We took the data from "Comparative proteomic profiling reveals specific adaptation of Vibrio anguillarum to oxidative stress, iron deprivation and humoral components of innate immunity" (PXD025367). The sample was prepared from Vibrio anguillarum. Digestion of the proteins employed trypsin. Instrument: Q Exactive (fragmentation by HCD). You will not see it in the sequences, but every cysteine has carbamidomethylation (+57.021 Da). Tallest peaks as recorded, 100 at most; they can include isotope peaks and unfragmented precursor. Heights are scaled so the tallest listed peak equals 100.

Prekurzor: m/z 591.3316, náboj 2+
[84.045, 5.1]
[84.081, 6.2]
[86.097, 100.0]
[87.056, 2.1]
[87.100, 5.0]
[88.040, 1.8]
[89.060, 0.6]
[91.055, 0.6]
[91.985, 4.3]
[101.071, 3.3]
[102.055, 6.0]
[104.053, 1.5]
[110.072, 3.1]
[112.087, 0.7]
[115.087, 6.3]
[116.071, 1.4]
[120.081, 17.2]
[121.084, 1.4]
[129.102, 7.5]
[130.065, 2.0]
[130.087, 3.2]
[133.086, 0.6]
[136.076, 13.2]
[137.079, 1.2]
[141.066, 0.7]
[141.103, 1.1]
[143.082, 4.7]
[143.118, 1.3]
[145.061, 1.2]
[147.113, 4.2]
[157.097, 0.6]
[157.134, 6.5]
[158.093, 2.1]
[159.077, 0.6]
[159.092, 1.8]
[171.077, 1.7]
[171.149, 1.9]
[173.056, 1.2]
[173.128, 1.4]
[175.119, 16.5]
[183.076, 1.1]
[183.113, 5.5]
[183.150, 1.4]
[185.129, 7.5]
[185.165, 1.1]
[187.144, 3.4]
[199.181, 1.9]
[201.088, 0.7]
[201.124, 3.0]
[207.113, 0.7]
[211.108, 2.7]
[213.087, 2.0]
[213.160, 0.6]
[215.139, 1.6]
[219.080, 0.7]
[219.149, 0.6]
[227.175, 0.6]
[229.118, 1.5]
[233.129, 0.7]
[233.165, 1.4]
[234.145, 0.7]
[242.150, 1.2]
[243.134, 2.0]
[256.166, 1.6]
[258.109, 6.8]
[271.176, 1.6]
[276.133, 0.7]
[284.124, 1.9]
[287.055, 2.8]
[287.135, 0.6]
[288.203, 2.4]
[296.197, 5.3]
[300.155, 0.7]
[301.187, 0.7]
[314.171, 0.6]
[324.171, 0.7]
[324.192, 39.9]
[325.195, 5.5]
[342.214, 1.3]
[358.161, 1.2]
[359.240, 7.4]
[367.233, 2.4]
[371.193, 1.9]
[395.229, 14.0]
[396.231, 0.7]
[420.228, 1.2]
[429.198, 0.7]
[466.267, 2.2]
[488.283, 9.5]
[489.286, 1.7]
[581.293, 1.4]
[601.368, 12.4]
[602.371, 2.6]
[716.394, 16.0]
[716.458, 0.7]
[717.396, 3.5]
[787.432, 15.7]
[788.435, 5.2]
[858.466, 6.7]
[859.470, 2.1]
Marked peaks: 175.119 y1 +R, 288.203 y2 +L, 359.240 y3 +A, 488.283 y4 +E, 601.368 y5 +I, 301.187 y5 2+, 716.394 y6 +D, 787.432 y7 +A, 858.466 y8 +A, 211.108 b2 +(pyro)-QV, 324.192 b3 +L, 395.229 b4 +A, 466.267 b5 +A, 581.293 b6 +D, 158.093 y1-NH3, 271.176 y2-NH3, 342.214 y3-NH3, 84.045 a1, 183.113 a2, 296.197 a3, 367.233 a4, 115.087 internal-AA-CO, 143.082 internal-AA, 157.134 internal-LA-CO, 183.076 internal-EA-H2O, 185.129 internal-LA, 185.165 internal-VL-CO, 201.088 internal-EA, 201.124 internal-DI-CO, 213.160 internal-VL, 215.139 internal-IE-CO, 229.118 internal-DI, 243.134 internal-IE, 256.166 internal-LAA, 258.109 internal-AAD, 300.155 internal-ADI, 314.171 internal-IEA, 358.161 internal-DIE, 371.193 internal-LAAD, 429.198 internal-ADIE, 86.097 imm. L/I, 88.040 imm. D, 101.071 imm. Q, 102.055 imm. E, 112.087 imm. R-NH3, 87.100 imm. L/I M+1, 325.195 b3 M+1, 396.231 b4 M+1, 489.286 y4 M+1, 602.371 y5 M+1, 717.396 y6 M+1, 788.435 y7 M+1, 859.470 y8 M+1
Putative peptide: (pyro)-QVLAADIEALR
Est. probability: 99%
Theoretical neutral mass: 1180.6452 Da
Precursor error: +2.9 ppm
Explained intensity: 77%
Bonds covered: 9 of 10
Taxon: Vibrio anguillarum
Neutral mass: 1180.649 Da